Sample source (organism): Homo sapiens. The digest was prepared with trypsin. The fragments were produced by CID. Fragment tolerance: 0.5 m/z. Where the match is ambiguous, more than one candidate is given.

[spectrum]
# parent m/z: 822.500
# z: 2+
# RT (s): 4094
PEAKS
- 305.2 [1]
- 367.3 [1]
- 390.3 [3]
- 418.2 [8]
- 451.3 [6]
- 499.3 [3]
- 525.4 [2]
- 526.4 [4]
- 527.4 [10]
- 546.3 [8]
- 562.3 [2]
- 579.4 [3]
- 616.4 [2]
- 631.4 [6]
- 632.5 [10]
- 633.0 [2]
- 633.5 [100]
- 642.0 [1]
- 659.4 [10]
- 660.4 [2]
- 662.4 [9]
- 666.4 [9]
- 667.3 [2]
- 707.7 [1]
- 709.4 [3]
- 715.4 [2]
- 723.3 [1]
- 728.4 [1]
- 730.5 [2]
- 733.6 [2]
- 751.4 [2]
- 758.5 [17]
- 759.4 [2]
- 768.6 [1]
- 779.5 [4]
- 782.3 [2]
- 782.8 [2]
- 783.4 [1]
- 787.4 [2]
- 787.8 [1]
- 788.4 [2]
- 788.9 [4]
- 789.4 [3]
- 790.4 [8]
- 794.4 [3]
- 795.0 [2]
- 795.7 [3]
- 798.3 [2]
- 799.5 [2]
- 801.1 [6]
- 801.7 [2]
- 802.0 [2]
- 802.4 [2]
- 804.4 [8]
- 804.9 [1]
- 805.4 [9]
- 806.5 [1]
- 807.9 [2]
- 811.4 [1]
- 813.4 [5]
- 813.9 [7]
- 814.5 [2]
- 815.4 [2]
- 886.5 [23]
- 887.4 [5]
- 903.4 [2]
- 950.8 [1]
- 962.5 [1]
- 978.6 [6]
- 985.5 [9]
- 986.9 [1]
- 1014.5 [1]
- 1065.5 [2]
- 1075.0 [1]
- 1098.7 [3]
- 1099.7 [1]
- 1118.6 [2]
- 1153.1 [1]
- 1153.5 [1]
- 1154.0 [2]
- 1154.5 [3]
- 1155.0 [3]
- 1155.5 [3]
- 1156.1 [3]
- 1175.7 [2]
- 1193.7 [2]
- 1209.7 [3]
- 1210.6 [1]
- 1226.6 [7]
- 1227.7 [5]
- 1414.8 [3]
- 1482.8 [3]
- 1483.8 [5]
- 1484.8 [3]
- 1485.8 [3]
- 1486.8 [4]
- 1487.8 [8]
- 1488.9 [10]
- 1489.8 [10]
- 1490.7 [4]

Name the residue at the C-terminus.
That is lysine (K).

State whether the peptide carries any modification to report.
Yes. To be listed: a TMTpro tag on the N-terminus and a TMTpro tag on K9.

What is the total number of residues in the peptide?
Residues: 9.

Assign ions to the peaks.
y1 +K(tmtpro) = 451.3, y2 +Q = 579.4, y3 +S = 666.4, y5 +GY = 886.5, y6 +V = 985.5, y7 +L = 1098.7, y8 +Q = 1226.6, b1 +(tmtpro)-I = 418.2, b2 +Q = 546.3, b3 +L = 659.4, b4 +V = 758.5, b6 +GY = 978.6, y8-NH3 = 1209.7, a1 = 390.3, a3 = 631.4, b3 isotope = 660.4, y3 isotope = 667.3, b4 isotope = 759.4, y5 isotope = 887.4, y7 isotope = 1099.7, y8-NH3 isotope = 1210.6, y8 isotope = 1227.7

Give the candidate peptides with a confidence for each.
(tmtpro)-IQLVGYSQK(tmtpro) 99%